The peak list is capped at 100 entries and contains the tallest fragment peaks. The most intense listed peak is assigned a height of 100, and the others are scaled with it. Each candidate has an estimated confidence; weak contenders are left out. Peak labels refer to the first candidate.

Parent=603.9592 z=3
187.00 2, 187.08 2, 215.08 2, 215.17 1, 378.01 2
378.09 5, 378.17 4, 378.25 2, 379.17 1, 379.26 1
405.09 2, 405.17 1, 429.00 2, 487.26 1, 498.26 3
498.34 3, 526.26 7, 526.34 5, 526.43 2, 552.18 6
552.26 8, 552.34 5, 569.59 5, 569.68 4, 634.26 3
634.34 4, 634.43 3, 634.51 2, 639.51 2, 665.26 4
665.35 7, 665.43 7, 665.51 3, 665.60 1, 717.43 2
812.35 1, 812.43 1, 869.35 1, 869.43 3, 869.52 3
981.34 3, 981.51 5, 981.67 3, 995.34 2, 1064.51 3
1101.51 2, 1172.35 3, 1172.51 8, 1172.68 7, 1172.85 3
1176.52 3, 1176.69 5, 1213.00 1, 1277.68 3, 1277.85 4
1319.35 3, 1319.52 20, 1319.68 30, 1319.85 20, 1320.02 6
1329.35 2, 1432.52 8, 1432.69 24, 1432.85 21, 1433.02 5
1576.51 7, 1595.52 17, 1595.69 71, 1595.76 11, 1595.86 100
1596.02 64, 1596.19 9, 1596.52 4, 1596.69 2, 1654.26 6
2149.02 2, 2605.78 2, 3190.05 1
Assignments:
m/z 487.26: y5
m/z 634.34: y6
m/z 1101.51: y10
m/z 1172.51: y11
m/z 1319.68: y12
m/z 1432.69: y13
m/z 1595.86: y14
m/z 215.08: b2
m/z 378.09: b3
m/z 869.43: b7
m/z 1176.69: b10
First choice: DVYIFAC[+57.0215]HGLFN[+0.9840]GPAK (likely)

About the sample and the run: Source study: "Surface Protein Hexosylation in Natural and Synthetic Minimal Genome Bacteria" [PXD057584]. The study covers Mycoplasmoides genitalium G37 and Mycoplasma mycoides subsp. capri str. GM12. Sample conditions: strain: JCVI-Syn3A; material: membrane-enriched cell fraction; genotype: synthetic minimal genome; medium: SP4 medium with 3 mg/mL maltose; time: stationary phase; extract: trypsin/Lys-C digest, C18 cleanup. Digestion of the proteins employed trypsin. Acquired on LTQ Orbitrap Velos Pro. MS2 resolution: low (0.5 m/z tolerance).